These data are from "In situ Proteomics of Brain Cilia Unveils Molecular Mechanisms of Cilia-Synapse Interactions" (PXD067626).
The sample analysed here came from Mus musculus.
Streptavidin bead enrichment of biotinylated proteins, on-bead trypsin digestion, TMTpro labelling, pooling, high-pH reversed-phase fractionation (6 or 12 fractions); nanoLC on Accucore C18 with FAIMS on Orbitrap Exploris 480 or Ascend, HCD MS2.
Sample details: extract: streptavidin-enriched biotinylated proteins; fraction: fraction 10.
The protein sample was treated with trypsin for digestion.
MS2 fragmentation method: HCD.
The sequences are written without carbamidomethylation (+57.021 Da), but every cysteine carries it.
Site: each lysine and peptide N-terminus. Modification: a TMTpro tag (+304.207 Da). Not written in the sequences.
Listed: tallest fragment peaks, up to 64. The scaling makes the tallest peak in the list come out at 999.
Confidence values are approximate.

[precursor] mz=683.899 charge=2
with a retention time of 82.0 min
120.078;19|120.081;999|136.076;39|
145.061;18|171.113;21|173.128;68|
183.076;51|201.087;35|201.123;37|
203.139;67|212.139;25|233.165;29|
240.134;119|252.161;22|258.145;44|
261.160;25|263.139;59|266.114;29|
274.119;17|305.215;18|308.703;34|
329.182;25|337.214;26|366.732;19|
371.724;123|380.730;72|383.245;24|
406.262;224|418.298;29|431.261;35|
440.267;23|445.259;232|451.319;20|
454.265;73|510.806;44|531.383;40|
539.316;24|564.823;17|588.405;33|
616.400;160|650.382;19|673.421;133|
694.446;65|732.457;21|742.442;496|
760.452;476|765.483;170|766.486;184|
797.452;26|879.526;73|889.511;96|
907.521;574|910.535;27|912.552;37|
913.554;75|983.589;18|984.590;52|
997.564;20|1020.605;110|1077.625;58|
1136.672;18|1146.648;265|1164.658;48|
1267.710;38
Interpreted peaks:
- 203.139: y2
- 406.262: b1
- 616.400: b3
- 673.421: b4
- 760.452: b5
- 907.521: b6
- 1020.605: b7
- 1077.625: b8
- 1164.658: b9
- 329.182: y4-H2O
- 742.442: b5-H2O
- 889.511: b6-H2O
- 1146.648: b9-H2O
- 588.405: a3
- 732.457: a5
- 879.526: a6
- 145.061: internal GS
- 171.113: internal IG
- 173.128: internal SL-CO
- 201.123: internal SL
- 233.165: internal FL-CO
- 240.134: internal IGS-H2O
- 258.145: internal IGS
- 261.160: internal FL
- 120.081: F immonium
- 305.215: whole tag
Leading candidate: TPIGSFLGSLA, probability 99%
PTMs: only the fixed ones
Chemical formula: C57[13C]7H104N12[15N]2O18
Calculated mass: 1365.7829 Da
Intensity explained: 69%
Cleavages seen: 8 of 10
Protein match: Acetyl-CoA acetyltransferase, mitochondrial (Acat1, Q8QZT1)
Protein positions: 47-57
Specificity: one end was not made by the enzyme
Order not fixed by the main ion series: P2-I3, L10-A11